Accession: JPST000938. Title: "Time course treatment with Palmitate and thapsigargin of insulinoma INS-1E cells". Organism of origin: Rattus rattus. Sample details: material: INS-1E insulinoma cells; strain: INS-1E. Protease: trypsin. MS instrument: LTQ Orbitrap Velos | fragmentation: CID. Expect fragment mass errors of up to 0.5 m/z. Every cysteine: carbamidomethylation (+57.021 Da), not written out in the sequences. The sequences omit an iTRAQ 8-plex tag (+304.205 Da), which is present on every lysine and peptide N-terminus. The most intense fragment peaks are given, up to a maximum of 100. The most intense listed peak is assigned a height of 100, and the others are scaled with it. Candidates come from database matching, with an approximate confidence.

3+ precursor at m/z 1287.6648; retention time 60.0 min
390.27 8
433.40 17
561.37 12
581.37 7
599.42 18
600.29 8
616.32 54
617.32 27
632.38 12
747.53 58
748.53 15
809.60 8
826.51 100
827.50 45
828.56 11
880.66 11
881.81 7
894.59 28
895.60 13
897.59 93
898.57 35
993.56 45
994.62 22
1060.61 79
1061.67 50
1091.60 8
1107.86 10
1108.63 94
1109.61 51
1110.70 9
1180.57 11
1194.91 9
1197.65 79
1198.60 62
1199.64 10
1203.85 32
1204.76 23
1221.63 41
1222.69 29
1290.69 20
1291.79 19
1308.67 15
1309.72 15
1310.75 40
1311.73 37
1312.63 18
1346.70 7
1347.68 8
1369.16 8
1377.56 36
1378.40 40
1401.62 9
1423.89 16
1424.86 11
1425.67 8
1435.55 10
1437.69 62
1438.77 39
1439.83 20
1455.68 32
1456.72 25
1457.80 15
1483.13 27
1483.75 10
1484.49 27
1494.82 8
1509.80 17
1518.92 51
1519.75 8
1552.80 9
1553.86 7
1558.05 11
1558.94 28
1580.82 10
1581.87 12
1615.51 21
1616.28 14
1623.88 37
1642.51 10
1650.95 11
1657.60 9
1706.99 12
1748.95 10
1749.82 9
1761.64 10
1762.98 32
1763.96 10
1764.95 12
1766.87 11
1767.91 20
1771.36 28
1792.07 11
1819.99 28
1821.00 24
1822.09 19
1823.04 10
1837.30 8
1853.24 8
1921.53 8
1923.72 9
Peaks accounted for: 390.27 y3 +TNR; 616.32 y5 +PE; 826.51 y7 +PI; 897.59 y8 +A; 1060.61 y9 +Y; 1197.65 y10 +H; 1310.75 y11 +I; 1423.89 y12 +I; 1494.82 y13 +A; 1762.98 y16 +PNG; 1819.99 y17 +G; 1203.85 y23^2+; 1377.56 y26^2+ +LSF; 1484.49 y28^2+ +VD; 1615.51 y30^2+ +DF; 1650.95 y31^2+ +A; 433.40 b1 +Q; 561.37 b2 +Q; 632.38 b3 +A; 747.53 b4 +D; 894.59 b5 +F; 993.56 b6 +V; 1108.63 b7 +D; 1221.63 b8 +L; 1308.67 b9 +S; 1455.68 b10 +F; 1552.80 b11 +P; 1766.87 b13 +TI; 1401.62 b24^2+; 1483.13 b25^2+ +Y; 1091.60 b7-NH3; 1290.69 b9-H2O; 1748.95 b13-H2O; 599.42 y10^2+ or y5-NH3; 1558.05 y29^2+ or b27-H2O^2+; 617.32 y5 13C; 748.53 b4 13C; 827.50 y7 13C; 895.60 b5 13C; 898.57 y8 13C; 994.62 b6 13C; 1061.67 y9 13C; 1109.61 b7 13C; 1198.60 y10 13C; 1222.69 b8 13C; 1291.79 b9-H2O 13C; 1309.72 b9 13C; 1311.73 y11 13C; 1424.86 y12 13C; 1456.72 b10 13C; 1553.86 b11 13C; 1749.82 b13-H2O 13C; 1763.96 y16 13C; 1821.00 y17 13C
Potential peptides: {"QQADFVDLSFPTISSTGPNGAIIHYAPIPETNR": "99%"}
Molecular formula: C166[13C]7H266N45[15N]O54 | Calculated mass: 3859.9688 Da | Precursor error: +1.0 ppm | Explained intensity: 70% | Cleavages seen: 23 of 32 | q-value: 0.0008 | Measured neutral mass: 3859.973 Da | Order taken from the database: T12-I13, S14-T16, P18-G20, P27-I28, P29-E30, T31-R33